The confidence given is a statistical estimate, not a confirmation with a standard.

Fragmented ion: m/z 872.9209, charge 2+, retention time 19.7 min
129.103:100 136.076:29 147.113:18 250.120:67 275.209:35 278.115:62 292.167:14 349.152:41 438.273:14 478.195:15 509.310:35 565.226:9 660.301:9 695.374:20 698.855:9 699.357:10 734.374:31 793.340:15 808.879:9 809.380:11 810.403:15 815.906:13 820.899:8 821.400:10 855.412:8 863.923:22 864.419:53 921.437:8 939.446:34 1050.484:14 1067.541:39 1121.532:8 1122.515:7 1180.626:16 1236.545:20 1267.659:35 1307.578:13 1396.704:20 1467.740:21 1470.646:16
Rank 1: NYAESLKEDADAYKK 0.90
Molecular formula: C76H117N19O28
Calculated mass: 1743.8315 Da
Precursor mass error: -2.5 ppm
Explained intensity: 92%
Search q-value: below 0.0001
Order taken from the database: A10-D11
Explained peaks:
129.103  y(1)-H2O+
136.076  immonium Y
147.113  y(1)+
250.120  a(2)+
275.209  y(2)+
278.115  b(2)+
292.167  internal YK
349.152  b(3)+
438.273  y(3)+
478.195  b(4)+
509.310  y(4)+
565.226  b(5)+
660.301  b(6)-H2O+
695.374  y(6)+
698.855  y(12)++
699.357  y(12)++ isotope
734.374  y(13)++
810.403  y(7)+
815.906  y(14)++
863.923  prec-H2O++
864.419  prec-NH3++
921.437  y(8)-H2O+
939.446  y(8)+
1050.484  b(9)+
1067.541  y(9)+
1180.626  y(10)+
1236.545  b(11)+
1267.659  y(11)+
1307.578  b(12)+
1396.704  y(12)+
1467.740  y(13)+
1470.646  b(13)+

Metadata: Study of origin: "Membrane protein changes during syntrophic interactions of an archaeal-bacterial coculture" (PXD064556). Species in the dataset: Nitratidesulfovibrio vulgaris str. Hildenborough and Methanococcus maripaludis S2. Sample conditions: material: whole cells; medium: CCMA medium, anaerobic, 37 °C; time: stationary phase. For digestion, trypsin was used. The instrument was Orbitrap Exploris 480, and the fragmentation method was HCD.